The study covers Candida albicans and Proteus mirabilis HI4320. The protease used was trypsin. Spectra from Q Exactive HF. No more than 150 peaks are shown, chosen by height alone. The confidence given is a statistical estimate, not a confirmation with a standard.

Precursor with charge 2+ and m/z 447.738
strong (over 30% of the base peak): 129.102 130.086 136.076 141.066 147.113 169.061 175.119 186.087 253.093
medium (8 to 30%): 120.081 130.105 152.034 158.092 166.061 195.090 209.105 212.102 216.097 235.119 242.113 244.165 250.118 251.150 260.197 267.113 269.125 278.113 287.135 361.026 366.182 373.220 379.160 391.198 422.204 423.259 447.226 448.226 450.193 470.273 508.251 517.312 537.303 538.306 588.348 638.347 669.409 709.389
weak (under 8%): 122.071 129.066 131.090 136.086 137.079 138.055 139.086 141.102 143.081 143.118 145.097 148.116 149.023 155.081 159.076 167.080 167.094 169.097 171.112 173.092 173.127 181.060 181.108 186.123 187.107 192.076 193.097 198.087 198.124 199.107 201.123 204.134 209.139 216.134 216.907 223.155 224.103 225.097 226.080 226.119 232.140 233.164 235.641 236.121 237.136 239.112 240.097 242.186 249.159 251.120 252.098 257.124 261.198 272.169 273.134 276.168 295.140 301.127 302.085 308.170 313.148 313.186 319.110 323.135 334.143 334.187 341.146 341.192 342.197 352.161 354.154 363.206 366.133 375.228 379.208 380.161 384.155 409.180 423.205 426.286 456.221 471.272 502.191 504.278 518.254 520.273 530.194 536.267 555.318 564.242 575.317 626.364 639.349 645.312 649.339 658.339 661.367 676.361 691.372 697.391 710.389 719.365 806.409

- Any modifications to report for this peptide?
  No, there is none to report.

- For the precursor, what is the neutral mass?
  The neutral mass is 893.461 Da, from (m/z − 1.00728) × 2.

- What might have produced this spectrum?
  ANATNYLK - confident, 99%

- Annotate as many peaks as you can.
  129.102 y1-H2O, 130.086 y1-NH3, 130.105 y1-H2O M+1, 131.090 y1-NH3 M+1, 136.076 imm(Y), 137.079 imm(Y) M+1, 147.113 y1, 148.116 y1 M+1, 158.092 a2, 169.061 b2-NH3, 186.087 b2, 239.112 b3-H2O, 240.097 b3-NH3, 242.186 y2-H2O, 257.124 b3, 260.197 y2, 261.198 y2 M+1, 269.125 int(NAT-H2O), 287.135 int(NAT), 341.146 b4-NH3, 379.160 int(TNY), 380.161 int(TNY) M+1, 391.198 int(NYL), 423.259 y3, 520.273 y4-NH3, 537.303 y4, 538.306 y4 M+1, 638.347 y5, 639.349 y5 M+1, 691.372 y6-H2O, 709.389 y6, 710.389 y6 M+1, 806.409 y7-NH3

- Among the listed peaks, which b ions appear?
  b2 and b3.

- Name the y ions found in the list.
  y1, y2, y3, y4, y5 and y6.

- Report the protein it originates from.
  Protein RecA (recA, B4EUV6, Proteus mirabilis), residues 304 to 311.